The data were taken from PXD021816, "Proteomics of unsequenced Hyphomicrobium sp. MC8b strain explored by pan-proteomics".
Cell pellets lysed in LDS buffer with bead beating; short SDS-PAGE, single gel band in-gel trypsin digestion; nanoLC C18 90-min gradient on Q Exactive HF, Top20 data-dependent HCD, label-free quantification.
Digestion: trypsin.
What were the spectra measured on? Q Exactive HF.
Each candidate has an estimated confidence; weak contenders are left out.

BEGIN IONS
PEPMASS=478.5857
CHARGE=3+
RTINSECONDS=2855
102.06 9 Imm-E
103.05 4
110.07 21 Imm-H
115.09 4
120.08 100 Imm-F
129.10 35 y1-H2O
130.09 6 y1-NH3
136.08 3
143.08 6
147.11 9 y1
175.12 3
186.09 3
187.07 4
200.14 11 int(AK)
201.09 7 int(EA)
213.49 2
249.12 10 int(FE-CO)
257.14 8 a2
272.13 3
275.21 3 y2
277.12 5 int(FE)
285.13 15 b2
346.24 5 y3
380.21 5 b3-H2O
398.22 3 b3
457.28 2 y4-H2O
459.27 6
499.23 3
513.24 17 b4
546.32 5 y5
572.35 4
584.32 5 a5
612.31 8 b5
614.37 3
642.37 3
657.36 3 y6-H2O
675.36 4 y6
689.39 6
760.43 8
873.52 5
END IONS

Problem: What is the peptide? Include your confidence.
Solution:
1) HFIDVFEAEAKK (prob. 99%)

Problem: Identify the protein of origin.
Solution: GMP synthase [glutamine-hydrolyzing] (guaA, A0A1I7NJM1, Hyphomicrobium facile), residues 304 to 315.

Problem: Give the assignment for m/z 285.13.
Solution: The annotation at m/z 285.13 is b2, which stands for the first 2 residues (HF), charge 1+.

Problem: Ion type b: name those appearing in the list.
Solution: b2, b3, b4 and b5.